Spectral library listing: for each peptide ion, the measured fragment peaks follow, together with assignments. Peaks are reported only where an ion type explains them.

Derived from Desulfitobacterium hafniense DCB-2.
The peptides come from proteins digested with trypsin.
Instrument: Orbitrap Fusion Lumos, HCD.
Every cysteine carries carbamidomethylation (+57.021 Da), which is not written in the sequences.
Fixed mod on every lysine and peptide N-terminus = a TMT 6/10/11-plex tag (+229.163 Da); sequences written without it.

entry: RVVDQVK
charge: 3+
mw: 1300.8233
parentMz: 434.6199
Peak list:
101.072	20 immonium Q
193.642	182 b1++
230.173	250 tag ion
243.177	45 b2++
244.096	31 int DQ
292.712	60 b3++
350.226	999 b4++
376.281	628 y1
386.277	48 b1
414.257	143 b5++
463.792	22 b6++
468.320	321 b2-NH3
475.351	230 y2
567.390	111 b3-NH3
584.417	38 b3
585.401	26 y3-H2O
586.385	165 y3-NH3
603.412	182 y3
682.418	184 b4-NH3
699.445	184 b4
718.440	53 y4
810.479	50 b5-NH3
827.505	67 b5
//
Conf.: 99%

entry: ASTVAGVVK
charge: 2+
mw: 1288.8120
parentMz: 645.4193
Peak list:
189.088	18 int ST
228.136	55 int VAG
230.172	999 tag ion
273.215	232 a1
301.210	311 b1
327.205	30 int VAGV
360.248	106 a2
370.232	18 b2-H2O
376.279	482 y1
388.243	289 b2
461.296	209 a3
471.281	123 b3-H2O
475.349	341 y2
489.292	519 b3
560.366	184 a4
570.350	66 b4-H2O
574.418	90 y3
588.361	389 b4
631.403	36 a5
631.440	290 y4
659.398	323 b5
688.424	21 a6
698.409	23 b6-H2O
702.477	324 y5
716.420	588 b6
787.494	188 a7
801.546	106 y6
815.490	315 b7
902.596	67 y7
914.558	140 b8
989.627	135 y8
//
Conf.: 99%